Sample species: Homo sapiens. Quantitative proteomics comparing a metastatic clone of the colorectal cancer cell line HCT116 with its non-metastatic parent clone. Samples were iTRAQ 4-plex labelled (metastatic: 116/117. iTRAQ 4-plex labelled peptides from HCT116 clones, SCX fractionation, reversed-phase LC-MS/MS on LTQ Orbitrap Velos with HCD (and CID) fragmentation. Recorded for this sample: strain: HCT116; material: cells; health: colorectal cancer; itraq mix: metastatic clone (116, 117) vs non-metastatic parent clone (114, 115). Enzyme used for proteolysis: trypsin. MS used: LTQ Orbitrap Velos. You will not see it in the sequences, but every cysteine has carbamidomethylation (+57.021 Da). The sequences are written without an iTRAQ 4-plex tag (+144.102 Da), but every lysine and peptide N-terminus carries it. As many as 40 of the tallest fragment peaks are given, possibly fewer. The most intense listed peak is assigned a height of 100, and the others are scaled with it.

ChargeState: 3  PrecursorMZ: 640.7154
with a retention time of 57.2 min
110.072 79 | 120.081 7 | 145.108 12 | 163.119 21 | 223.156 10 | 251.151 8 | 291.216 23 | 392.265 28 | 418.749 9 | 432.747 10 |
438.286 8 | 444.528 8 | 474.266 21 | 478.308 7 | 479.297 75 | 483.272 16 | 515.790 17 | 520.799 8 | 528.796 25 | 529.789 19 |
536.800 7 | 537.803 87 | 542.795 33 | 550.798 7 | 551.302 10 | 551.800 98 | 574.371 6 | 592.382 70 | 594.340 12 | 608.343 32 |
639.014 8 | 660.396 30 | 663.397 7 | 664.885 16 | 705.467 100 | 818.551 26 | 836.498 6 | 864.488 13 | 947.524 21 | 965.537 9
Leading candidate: KQDGFTHILLSTK (prob. 99%)
Modified residues: only the fixed ones
Molecular formula: C79[13C]9H146N21[15N]3O23
Monoisotopic mass: 1919.1206 Da
Observed mass: 1919.124 Da
Matched peaks: 110.072: imm(H), 120.081: imm(F), 223.156: int HI-CO, 251.151: int HI, 291.216: y1, 392.265: y2, 432.747: b5(2+), 474.266: b6-H2O(2+), 478.308: y7(2+), 479.297: y3, 483.272: b6(2+), 542.795: b7-H2O(2+), 551.800: b7(2+), 574.371: y4-H2O, 592.382: y4, 608.343: b8(2+), 660.396: b3, 664.885: b9(2+), 705.467: y5, 818.551: y6, 864.488: b5, 947.524: b6-H2O, 965.537: b6